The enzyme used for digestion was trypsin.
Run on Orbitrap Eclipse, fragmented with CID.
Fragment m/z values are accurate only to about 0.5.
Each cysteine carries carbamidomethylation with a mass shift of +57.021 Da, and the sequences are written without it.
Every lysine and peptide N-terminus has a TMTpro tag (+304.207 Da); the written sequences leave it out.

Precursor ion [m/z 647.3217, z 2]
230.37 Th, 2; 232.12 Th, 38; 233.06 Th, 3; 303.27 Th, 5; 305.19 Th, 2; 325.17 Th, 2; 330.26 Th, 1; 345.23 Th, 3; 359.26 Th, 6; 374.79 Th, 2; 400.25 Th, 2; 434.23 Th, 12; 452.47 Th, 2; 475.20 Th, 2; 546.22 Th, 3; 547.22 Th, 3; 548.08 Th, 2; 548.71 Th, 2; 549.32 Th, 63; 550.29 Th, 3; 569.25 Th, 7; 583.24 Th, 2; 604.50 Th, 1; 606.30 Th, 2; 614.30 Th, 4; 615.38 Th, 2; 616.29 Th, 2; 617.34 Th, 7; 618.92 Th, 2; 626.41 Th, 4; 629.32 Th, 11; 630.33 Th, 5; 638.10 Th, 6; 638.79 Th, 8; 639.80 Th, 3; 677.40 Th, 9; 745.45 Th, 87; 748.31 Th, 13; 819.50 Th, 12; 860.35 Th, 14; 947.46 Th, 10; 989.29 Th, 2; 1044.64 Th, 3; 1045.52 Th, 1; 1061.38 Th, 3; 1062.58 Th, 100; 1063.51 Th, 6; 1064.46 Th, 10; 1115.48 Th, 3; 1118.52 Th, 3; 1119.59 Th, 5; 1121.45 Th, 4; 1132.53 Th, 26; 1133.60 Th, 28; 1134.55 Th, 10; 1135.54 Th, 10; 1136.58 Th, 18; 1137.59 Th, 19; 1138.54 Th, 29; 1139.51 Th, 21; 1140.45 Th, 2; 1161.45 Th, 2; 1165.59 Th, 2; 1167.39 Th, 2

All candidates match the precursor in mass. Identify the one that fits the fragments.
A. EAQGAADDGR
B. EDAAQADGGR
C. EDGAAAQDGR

Best fit: C
Matched fragment ions of the b and y series: 7 for A, 9 for B and 15 for C.

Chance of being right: 0.99
Ions assigned: 232.12 = y2 | 434.23 = b1 | 475.20 = y4 | 546.22 = y5 | 549.32 = b2 | 550.29 = b2 isotope | 606.30 = b3 | 617.34 = y6 | 677.40 = b4 | 745.45 = y8 | 748.31 = b5 | 819.50 = b6 | 860.35 = y9 | 947.46 = b7 | 1044.64 = b8-18 | 1062.58 = b8 | 1063.51 = b8 isotope | 1119.59 = b9